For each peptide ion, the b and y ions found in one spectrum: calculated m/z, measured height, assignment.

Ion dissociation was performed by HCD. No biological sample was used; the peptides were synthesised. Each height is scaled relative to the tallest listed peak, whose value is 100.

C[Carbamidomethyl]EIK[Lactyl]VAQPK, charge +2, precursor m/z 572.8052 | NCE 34
147.113;12 y1+
244.166;100 y2+
371.727;4 y6++
372.224;10 y3+
428.269;6 y7++
443.261;38 y4+
499.752;1 b8++
542.330;52 y5+
742.446;70 y6+
855.530;50 y7+
984.572;8 y8+

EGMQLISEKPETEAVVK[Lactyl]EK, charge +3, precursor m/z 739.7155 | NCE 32
147.113;100 y1+
187.071;24 b2+
276.155;8 y2+
318.112;16 b3+
337.708;2 y5++
446.170;10 b4+
476.271;19 y3+
559.254;11 b5+
575.340;25 y4+
601.319;17 y10++
665.367;26 y11++
672.339;8 b6+
674.408;9 y5+
745.445;17 y6+
759.371;1 b7+
773.404;40 y13++
829.946;42 y14++
874.488;4 y7+
886.488;31 y15++
950.517;3 y16++
975.536;5 y8+
1016.038;5 y17++
1036.017;2 b18++
1104.578;3 y9+
1201.631;89 y10+
1242.604;1 b11+
1545.801;1 y13+

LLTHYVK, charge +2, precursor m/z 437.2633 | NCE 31
147.113;100 y1+
227.175;23 b2+
246.181;11 y2+
273.655;2 y4++
324.179;21 y5++
328.223;3 b3+
380.721;11 y6++
409.245;31 y3+
465.282;1 b4+
546.303;24 y4+
628.345;13 b5+
647.351;68 y5+
727.414;7 b6+
760.435;27 y6+

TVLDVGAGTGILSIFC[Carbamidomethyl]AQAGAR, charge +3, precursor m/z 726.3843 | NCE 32
175.119;13 y1+
201.123;8 b2+
246.156;1 y2+
303.178;3 y3+
314.207;4 b3+
429.234;10 b4+
656.361;10 b7+
682.361;12 y13++
713.383;3 b8+
761.396;1 y15++
814.430;97 b9+
871.452;6 b10+
880.409;14 y8+
932.473;4 y19++
984.536;100 b11+
1038.549;1 y21++
1097.620;31 b12+
1184.652;1 b13+

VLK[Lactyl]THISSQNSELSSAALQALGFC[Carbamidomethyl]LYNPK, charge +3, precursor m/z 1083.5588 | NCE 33
147.113;31 y1+
244.166;100 y2+
358.208;64 y3+
413.276;17 b3+
521.272;46 y4+
651.382;23 b5+
698.857;57 b12++
764.466;24 b6+
998.476;40 y8+
1066.589;20 b9+
1825.929;20 b17+

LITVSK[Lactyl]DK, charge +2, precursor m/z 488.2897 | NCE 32
147.113;17 y1+
227.175;27 b2+
262.140;8 y2+
328.223;5 b3+
462.256;10 y3+
514.324;1 b5+
549.288;40 y4+
648.356;14 y5+
749.404;100 y6+
829.467;1 b7+
862.488;10 y7+

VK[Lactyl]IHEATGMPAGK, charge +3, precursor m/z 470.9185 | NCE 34
147.113;42 y1+
186.616;10 y4++
204.134;56 y2+
252.136;2 y5++
275.171;21 y3+
275.671;13 b4++
300.192;20 b2+
340.192;21 b5++
372.224;100 y4+
375.711;5 b6++
413.276;7 b3+
426.235;2 b7++
454.745;6 b8++
499.740;28 y10++
503.265;8 y5+
550.335;20 b4+
556.282;5 y11++
560.286;16 y6+
656.340;11 y12++
661.334;18 y7+
679.377;11 b5+
732.371;15 y8+
750.414;7 b6+
851.462;2 b7+
861.413;16 y9+
908.484;13 b8+
998.472;6 y10+
1039.524;7 b9+

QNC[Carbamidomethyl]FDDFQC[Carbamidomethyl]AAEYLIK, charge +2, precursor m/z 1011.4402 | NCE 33
147.113;59 y1+
243.109;100 b2+
260.197;54 y2+
373.281;41 y3+
403.139;31 b3+
536.344;64 y4+
548.279;10 y9++
550.208;4 b4+
665.387;31 y5+
736.424;37 y6+
780.262;6 b6+
807.461;35 y7+
927.330;3 b7+
967.492;57 y8+
1095.550;34 y9+
1242.619;32 y10+
1357.646;23 y11+
1472.673;35 y12+
1619.741;15 y13+
1779.772;4 y14+